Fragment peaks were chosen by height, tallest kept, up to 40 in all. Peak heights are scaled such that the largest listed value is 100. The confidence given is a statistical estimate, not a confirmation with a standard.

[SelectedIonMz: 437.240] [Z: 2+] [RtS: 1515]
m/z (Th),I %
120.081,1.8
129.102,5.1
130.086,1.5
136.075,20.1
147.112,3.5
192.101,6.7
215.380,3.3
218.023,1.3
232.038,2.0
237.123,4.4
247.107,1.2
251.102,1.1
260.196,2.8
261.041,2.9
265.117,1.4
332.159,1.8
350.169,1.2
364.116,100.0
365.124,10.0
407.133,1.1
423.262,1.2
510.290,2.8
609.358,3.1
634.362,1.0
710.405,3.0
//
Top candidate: YTVSYLK
Certainty: 0.99
PTMs: none
Formula: C42H64N8O12
Theoretical neutral mass: 872.4644 Da
Intensity explained: 29%
Backbone bonds with an ion: 6 of 6
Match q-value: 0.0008
Peak assignments: y1-18 = 129.10; y1-17 = 130.09; imm. Y = 136.08; y1 = 147.11; a2 = 237.12; b2-18 = 247.11; y2 = 260.20; b2 = 265.12; internal VSY-18 = 332.16; internal VSY = 350.17; y3 = 423.26; y4 = 510.29; y5 = 609.36; y6 = 710.41

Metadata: The protease used was trypsin. Acquired on Q Exactive HF with HCD.